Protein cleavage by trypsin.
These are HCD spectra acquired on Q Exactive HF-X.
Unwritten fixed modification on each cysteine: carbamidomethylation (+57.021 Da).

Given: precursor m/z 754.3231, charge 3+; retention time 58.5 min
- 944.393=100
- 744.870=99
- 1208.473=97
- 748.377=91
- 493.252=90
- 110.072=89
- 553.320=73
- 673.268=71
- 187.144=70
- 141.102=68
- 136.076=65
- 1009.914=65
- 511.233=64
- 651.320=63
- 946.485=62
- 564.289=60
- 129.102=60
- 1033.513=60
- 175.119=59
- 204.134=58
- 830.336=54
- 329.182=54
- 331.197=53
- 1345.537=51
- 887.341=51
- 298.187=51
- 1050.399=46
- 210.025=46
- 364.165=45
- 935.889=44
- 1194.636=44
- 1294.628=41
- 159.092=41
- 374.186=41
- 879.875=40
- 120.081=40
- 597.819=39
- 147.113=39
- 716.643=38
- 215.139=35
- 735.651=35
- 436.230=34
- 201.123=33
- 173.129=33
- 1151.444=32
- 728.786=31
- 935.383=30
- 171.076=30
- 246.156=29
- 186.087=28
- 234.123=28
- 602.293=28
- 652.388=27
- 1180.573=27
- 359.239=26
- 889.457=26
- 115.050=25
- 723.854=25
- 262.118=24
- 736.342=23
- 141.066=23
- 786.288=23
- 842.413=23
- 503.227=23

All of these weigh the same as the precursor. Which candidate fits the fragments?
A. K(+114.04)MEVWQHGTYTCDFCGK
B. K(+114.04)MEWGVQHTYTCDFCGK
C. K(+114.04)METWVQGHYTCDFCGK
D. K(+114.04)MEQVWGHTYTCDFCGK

Result: A, K(+114.04)MEVWQHGTYTCDFCGK. In terms of matched b and y ions, the counts are 18 for A, 13 for B, 12 for C and 15 for D.

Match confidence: firm, 99%
Explained peaks: 110.072 = Imm-H; 120.081 = Imm-F; 129.102 = y1-H2O; 136.076 = Imm-Y; 147.113 = y1; 159.092 = Imm-W; 204.134 = y2; 364.165 = y3; 374.186 = b2; 503.227 = b3; 511.233 = y4; 602.293 = b4; 673.268 = y11++; 728.786 = y12-NH3++; 786.288 = y6; 830.336 = y13++; 879.875 = y14++; 887.341 = y7; 935.383 = y15-H2O++; 935.889 = y15-NH3++; 944.393 = y15++; 1009.914 = y16++; 1050.399 = y8; 1151.444 = y9; 1208.473 = y10; 1345.537 = y11